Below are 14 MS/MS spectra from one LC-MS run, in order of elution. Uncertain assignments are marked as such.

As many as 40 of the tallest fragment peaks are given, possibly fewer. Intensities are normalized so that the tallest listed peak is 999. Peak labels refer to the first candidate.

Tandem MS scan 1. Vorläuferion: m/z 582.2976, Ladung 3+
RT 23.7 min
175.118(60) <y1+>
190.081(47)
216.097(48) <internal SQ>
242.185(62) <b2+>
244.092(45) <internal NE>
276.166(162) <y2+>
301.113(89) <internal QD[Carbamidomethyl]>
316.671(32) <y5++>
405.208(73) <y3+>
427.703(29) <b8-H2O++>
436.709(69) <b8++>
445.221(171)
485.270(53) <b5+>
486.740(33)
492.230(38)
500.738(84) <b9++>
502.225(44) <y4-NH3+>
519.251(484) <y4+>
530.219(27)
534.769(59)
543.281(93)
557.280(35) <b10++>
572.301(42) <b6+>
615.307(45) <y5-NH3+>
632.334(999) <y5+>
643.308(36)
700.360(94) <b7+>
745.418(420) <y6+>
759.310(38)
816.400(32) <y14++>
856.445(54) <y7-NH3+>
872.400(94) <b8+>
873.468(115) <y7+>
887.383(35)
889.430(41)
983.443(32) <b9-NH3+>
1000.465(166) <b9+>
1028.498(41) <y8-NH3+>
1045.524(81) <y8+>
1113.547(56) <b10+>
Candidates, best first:
1. LKDGASQD[Carbamidomethyl]QILNETR - fairly confident, 90%

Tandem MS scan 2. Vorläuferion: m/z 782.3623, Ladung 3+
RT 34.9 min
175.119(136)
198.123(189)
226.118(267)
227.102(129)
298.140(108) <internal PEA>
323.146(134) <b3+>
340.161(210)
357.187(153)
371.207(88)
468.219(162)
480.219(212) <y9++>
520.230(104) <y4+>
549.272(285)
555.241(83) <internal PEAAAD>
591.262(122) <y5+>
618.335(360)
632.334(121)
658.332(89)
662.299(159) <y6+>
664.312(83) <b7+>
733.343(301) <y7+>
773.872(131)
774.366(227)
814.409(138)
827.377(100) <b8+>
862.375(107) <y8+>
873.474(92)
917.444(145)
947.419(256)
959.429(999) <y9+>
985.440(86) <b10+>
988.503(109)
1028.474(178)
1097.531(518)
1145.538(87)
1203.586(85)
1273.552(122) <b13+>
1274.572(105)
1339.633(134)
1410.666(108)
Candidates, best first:
1. ANHLGNGYSASSNLPEAAADEEK - confident, 99%

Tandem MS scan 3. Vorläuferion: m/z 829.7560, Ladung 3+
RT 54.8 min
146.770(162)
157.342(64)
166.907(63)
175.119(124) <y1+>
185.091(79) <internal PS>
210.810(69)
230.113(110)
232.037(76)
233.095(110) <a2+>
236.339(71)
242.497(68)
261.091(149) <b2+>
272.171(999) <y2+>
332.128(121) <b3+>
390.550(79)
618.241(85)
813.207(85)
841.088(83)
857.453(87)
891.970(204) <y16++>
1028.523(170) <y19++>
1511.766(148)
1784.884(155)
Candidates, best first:
1. EMAVATTPPSQDAHLLPPSRDPR at M+1 - fairly confident, 90%

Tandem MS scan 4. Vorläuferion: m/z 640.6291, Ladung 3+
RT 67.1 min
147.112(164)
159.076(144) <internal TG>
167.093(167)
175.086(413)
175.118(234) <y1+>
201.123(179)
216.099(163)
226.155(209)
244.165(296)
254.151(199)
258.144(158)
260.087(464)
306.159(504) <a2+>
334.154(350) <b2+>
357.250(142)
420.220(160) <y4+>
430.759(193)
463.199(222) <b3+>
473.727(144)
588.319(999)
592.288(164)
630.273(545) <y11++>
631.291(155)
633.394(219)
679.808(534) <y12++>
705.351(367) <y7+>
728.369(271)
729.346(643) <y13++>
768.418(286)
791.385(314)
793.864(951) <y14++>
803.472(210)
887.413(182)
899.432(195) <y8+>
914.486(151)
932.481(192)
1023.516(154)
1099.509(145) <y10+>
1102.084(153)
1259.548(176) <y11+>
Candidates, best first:
1. FWEVVC[Carbamidomethyl]AEH[Carbamidomethyl]GIDSTGR - leaning, 75%
2. none of these - doubtful, 25%

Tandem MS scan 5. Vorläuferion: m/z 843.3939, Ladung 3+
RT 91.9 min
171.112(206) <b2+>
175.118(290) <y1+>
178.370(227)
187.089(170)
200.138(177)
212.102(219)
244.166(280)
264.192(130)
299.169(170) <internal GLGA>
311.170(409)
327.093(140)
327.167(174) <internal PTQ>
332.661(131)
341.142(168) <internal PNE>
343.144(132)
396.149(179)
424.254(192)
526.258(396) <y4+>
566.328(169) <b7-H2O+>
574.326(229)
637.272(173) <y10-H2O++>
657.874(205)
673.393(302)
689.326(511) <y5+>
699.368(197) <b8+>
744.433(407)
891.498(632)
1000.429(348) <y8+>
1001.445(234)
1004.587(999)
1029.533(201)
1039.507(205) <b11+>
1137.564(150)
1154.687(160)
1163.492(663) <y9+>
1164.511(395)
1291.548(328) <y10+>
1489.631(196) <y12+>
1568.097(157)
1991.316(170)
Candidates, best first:
1. LGLGATADPNEPTQYD[Dehydrated]DVYTSYR - doubtful, 20%
2. LGLGATADPNEPTQYDD[Dehydrated]VYTSYR - doubtful, 20%
3. none of these - tentative, 60%
Localization is not certain.

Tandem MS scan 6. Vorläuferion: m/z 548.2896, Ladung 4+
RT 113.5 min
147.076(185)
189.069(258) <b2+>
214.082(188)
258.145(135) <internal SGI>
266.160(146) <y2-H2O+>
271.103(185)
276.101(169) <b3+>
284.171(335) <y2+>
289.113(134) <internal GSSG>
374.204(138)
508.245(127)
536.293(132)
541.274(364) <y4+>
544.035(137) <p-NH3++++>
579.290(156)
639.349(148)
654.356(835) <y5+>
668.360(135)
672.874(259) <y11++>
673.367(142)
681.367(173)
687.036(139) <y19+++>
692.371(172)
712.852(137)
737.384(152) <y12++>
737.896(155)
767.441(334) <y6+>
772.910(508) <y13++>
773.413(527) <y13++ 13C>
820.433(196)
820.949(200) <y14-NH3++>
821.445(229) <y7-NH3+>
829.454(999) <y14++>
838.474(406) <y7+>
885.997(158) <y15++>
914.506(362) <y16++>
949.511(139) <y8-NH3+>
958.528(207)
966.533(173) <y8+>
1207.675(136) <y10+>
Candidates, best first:
1. MGSSGILAEHQLQALLQEHK - confident, 99%

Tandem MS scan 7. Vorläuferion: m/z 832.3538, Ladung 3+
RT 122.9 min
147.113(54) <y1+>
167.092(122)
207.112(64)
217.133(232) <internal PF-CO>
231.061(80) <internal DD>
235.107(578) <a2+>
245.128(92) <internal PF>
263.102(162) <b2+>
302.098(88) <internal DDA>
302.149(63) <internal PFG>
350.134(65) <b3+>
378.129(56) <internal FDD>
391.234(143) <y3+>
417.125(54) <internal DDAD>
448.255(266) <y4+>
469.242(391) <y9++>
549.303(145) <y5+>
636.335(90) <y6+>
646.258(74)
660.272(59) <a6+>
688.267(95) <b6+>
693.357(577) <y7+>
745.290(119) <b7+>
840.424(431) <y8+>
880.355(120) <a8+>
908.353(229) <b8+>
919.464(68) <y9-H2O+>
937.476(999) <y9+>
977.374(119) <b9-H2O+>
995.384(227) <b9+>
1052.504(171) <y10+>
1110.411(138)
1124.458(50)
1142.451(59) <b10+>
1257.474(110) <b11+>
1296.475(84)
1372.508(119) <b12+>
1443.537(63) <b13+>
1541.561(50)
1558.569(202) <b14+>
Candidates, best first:
1. DFSGSH[Carbamidomethyl]GYSFDDADPFGSTGPFK - leaning, 70%
2. none of these - doubtful, 30%

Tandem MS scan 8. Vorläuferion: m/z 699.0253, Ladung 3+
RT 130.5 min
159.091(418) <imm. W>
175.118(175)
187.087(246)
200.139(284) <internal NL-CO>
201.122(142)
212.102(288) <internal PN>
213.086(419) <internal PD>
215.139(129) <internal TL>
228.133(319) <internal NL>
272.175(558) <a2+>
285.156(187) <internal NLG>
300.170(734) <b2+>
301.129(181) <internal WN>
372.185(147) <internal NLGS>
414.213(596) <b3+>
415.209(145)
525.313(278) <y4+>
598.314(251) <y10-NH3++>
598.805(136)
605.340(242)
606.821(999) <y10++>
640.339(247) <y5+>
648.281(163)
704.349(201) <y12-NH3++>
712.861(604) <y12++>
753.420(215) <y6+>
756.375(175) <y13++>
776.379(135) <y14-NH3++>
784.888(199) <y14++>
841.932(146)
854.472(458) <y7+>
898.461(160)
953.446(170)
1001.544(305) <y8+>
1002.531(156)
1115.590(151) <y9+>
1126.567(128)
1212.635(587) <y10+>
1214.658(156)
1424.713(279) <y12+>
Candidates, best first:
1. IWNLGSPDPNFTLDAH[Carbamidomethyl]LK - leaning, 70%
2. none of these - doubtful, 30%

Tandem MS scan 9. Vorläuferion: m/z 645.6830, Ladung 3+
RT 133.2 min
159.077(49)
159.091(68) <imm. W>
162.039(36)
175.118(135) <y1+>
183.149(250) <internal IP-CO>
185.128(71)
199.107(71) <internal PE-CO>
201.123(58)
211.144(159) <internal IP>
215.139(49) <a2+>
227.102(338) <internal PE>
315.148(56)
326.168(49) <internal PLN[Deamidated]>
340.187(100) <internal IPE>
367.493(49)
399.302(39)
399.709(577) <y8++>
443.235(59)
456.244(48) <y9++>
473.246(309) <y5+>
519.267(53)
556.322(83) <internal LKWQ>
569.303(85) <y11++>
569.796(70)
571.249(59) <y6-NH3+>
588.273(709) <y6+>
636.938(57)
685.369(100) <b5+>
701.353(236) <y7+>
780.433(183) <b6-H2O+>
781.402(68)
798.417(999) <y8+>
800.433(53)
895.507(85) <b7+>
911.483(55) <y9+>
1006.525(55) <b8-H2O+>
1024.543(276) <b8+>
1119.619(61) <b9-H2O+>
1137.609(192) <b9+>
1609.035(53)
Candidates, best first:
1. ELKWQIPEIPLN[Deamidated]GSPGR - confident, 99%

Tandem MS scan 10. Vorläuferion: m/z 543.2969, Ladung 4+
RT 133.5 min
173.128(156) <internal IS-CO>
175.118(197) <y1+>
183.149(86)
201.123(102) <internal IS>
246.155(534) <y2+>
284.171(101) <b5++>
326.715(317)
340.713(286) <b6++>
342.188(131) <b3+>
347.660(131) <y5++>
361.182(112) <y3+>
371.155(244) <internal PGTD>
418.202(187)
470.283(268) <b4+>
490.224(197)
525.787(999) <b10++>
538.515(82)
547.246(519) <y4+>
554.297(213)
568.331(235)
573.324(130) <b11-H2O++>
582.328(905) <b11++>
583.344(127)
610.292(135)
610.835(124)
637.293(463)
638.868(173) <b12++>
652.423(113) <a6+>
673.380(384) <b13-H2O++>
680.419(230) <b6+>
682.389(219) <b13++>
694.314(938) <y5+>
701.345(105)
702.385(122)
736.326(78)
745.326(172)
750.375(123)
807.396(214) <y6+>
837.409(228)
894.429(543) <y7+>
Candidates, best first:
1. RGQKPLPGTDIISLFE[Carbamidomethyl]DAR - tentative, 45%
2. RGQKPLPGTDIISLFED[Carbamidomethyl]AR - doubtful, 30%
3. none of these - doubtful, 25%
Localization is not certain.

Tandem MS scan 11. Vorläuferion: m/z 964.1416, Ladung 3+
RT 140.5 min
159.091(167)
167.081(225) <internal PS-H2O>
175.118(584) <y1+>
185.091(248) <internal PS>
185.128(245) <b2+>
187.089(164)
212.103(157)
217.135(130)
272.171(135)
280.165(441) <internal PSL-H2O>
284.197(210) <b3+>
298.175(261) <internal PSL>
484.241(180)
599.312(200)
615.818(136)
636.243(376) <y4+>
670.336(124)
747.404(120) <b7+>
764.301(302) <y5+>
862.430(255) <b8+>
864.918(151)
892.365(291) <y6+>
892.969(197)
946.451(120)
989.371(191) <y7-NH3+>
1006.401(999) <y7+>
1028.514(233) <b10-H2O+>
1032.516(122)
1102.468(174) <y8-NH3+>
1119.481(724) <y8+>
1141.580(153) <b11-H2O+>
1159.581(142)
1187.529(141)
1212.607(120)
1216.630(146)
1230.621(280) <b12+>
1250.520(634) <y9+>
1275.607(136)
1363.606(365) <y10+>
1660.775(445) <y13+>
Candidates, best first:
1. LAVYNSVDPSLAPSLLMLNQQC[Carbamidomethyl]E[Carbamidomethyl]DR - tentative, 50%
2. LAVYNSVDPSLAPSLLMLNQQC[Carbamidomethyl]ED[Carbamidomethyl]R - doubtful, 25%
3. none of these - doubtful, 25%
Localization is not certain.

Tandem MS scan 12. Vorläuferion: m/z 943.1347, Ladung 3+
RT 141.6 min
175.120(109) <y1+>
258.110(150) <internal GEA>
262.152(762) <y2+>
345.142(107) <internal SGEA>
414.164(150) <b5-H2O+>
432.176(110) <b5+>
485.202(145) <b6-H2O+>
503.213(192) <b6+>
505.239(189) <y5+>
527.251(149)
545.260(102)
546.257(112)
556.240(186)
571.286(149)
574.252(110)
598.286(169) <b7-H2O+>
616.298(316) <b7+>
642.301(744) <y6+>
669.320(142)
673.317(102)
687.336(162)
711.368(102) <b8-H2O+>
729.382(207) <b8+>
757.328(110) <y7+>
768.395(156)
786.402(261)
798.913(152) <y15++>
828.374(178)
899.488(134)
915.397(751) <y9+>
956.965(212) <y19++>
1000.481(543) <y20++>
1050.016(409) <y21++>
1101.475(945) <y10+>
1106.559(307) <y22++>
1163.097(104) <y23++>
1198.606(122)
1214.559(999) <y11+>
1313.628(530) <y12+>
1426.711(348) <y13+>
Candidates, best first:
1. ASSGEALLVSGGSDGLLVLWSADHGADSR - confident, 99%

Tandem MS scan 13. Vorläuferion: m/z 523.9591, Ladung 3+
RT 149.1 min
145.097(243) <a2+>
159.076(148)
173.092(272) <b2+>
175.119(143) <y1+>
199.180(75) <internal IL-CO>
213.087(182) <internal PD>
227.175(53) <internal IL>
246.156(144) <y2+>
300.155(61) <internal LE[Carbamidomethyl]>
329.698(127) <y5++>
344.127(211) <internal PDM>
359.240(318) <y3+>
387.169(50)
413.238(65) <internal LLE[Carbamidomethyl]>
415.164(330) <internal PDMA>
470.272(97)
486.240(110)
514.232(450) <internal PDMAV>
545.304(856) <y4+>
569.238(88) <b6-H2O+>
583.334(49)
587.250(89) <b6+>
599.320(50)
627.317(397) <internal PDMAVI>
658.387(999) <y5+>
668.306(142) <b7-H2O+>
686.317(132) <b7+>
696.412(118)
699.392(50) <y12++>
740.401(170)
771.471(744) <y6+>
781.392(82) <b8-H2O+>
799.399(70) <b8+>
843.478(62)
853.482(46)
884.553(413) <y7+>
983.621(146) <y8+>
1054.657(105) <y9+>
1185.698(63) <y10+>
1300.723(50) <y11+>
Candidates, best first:
1. ATPDMAVILLE[Carbamidomethyl]IAR - fairly confident, 90%

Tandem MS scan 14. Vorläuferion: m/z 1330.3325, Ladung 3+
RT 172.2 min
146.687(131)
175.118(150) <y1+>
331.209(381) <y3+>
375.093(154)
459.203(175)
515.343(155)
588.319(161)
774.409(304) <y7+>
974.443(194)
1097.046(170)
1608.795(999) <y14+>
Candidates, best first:
1. TASLPDEYFVVLVGDMITEDALPTYQTMINTLDGVR at M+1 - tentative, 60%
2. none of these - tentative, 40%

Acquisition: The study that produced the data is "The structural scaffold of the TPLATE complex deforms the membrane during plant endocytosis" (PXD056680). Organism of origin: Arabidopsis thaliana. The sample was digested using trypsin.